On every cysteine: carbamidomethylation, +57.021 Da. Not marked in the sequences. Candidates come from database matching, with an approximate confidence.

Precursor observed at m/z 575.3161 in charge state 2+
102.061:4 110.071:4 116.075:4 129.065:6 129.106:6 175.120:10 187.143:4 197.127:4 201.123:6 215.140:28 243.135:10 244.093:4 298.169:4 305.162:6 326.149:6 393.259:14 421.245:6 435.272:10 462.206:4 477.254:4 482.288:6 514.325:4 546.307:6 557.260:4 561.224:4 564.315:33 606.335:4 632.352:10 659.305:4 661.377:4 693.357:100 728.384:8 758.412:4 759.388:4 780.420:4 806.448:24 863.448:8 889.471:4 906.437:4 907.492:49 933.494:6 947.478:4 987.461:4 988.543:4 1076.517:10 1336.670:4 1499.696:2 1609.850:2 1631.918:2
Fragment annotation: y1 +R (175.120), y3 +LF (435.272), y4 +E (564.315), y5 +E (693.357), y6 +I (806.448), y7 +T (907.492), b2 +EI (243.135), y2-NH3 (305.162), y4-H2O (546.307), y7-H2O (889.471), a2 (215.140)
Likeliest peptide: EITIEELFR (90%)
Modified residues: none
Elemental formula: C52H84N12O17
Matched intensity: 60%
Cleavages seen: 6 of 8
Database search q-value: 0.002
Residues whose order the peaks leave open: E1-I2, L7-F8

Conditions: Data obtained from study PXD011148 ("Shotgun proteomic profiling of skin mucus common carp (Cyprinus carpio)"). Sample organism: Cyprinus carpio. Sample conditions: material: skin mucus; treatment: Ichthyophthirius multifiliis exposure by cohabitation; time: 9 days post-exposure; group: exposed 9 days. The enzyme used for digestion was trypsin. The data come from TripleTOF 5600.